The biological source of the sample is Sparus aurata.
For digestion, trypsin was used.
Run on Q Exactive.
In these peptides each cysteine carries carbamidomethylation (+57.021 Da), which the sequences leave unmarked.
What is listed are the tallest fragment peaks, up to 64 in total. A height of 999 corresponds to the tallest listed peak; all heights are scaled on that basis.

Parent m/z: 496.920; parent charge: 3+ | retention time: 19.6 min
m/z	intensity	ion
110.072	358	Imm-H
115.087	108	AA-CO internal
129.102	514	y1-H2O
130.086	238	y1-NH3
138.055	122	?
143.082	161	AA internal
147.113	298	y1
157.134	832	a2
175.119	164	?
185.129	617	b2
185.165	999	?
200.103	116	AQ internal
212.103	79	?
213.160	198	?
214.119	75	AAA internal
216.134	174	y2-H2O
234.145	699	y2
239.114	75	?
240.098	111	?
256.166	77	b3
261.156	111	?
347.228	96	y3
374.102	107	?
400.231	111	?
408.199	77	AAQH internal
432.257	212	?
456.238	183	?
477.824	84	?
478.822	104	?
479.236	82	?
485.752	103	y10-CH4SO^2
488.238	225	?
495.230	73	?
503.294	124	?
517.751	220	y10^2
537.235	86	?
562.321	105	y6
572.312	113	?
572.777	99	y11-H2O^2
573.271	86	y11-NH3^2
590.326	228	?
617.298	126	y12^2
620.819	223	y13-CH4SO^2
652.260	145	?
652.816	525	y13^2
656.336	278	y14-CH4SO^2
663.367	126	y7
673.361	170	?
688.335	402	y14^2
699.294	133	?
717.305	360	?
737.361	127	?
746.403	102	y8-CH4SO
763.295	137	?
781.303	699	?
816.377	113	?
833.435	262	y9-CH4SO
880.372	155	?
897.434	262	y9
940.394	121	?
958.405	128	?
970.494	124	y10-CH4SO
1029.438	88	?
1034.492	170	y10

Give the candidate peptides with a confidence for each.
IAAAQHSM(ox)TGSAISK
Confidence: confident, 99%

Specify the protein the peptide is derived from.
Phosphatidylinositol-binding clathrin assembly protein (si:ch211-200p22.4, A0A671VWH4), residues 10 to 24 (shared; other genes: 1).